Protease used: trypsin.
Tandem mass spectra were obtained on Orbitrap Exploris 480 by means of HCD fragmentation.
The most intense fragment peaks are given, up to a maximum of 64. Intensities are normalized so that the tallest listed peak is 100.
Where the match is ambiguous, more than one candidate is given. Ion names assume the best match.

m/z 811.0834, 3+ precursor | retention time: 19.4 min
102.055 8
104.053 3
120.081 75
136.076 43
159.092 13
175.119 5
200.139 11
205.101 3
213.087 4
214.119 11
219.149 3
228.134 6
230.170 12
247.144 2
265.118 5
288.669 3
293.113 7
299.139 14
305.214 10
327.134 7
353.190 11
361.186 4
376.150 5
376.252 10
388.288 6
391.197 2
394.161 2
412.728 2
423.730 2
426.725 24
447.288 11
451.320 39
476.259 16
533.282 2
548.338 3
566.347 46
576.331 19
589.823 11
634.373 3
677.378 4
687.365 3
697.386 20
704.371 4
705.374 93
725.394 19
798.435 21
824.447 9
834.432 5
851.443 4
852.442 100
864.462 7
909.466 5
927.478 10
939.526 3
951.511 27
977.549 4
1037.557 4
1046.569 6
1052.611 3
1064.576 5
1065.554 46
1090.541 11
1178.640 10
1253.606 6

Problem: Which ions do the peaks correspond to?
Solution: y1 at 451.320 | y2 at 566.347 | y3 at 697.386 | y4 at 798.435 | y5 at 927.478 | y6 at 1090.541 | y7 at 1253.606 | b1 at 376.252 | b2 at 447.288 | b3 at 576.331 | b4 at 705.374 | b5 at 852.442 | b6 at 951.511 | b7 at 1065.554 | b8 at 1178.640 | y5-H2O at 909.466 | b4-H2O at 687.365 | b5-H2O at 834.432 | a3 at 548.338 | a4 at 677.378 | a5 at 824.447 | a7 at 1037.557 | int(NI-CO) at 200.139 | int(VN) at 214.119 | int(FV-CO) at 219.149 | int(NI) at 228.134 | int(FV) at 247.144 | int(YE-CO) at 265.118 | int(YE) at 293.113 | int(YY-CO) at 299.139 | int(YY) at 327.134 | int(FVN) at 361.186 | int(YET-H2O) at 376.150 | int(NIY) at 391.197 | int(YET) at 394.161 | imm(E) at 102.055 | imm(M) at 104.053 | imm(F) at 120.081 | imm(Y) at 136.076 | whole tag at 305.214

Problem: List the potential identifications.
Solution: [TMTpro]-AAEEFVNIYYETMDK[TMTpro] (confidence 99%)

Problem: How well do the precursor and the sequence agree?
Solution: The calculated m/z is 811.0831, so the error is +0.4 ppm.

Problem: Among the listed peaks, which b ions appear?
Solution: b1, b2, b3, b4, b5, b6, b7 and b8.

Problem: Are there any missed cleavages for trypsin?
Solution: The peptide contains none.